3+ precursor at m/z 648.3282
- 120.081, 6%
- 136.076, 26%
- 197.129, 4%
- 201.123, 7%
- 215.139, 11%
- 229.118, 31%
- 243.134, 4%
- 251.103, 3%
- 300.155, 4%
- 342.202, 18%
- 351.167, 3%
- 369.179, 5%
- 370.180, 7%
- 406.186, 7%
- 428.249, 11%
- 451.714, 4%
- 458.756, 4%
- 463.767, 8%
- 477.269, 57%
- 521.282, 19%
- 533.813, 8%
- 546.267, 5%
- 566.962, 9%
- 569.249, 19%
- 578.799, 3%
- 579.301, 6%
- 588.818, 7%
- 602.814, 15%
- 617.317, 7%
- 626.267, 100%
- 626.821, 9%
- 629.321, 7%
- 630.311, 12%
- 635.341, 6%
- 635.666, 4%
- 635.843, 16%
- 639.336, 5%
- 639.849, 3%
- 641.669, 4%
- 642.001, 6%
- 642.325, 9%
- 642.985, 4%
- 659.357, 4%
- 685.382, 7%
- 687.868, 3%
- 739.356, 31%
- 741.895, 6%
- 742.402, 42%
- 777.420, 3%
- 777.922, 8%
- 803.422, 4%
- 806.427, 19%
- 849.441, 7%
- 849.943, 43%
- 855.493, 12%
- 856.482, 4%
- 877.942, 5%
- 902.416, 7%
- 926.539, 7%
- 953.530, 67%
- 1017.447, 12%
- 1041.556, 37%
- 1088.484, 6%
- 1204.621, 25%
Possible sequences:
1. ERTELLLADYLGYC(cam)AR, probability 0.99
Chemical formula: C85H135N23O27S; Calculated monoisotopic mass: 1941.9618 Da; Precursor mass error: +0.5 ppm; Intensity explained: 51%; Measured neutral mass: 1941.963 Da; Stretches of unproven order: E1-L5, C14-R16
Peak labels: 136.076 is immonium Y; 215.139 is int(EL-CO); 243.134 is int(EL); 300.155 is int(LAD); 370.180 is y6++; 406.186 is y3; 428.249 is b7++; 451.714 is y7++; 463.767 is b8++; 521.282 is b9++; 569.249 is y4; 602.814 is b10++; 626.267 is y5; 629.321 is b5; 642.325 is p-H2O+++; 659.357 is b11++; 687.868 is b12++; 739.356 is y6; 742.402 is b6; 855.493 is b7; 902.416 is y7; 926.539 is b8; 1017.447 is y8; 1041.556 is b9; 1088.484 is y9; 1204.621 is b10

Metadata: Experimental condition: run type: standard. Fragment ions were generated by HCD. Sample: chemically synthesised peptides.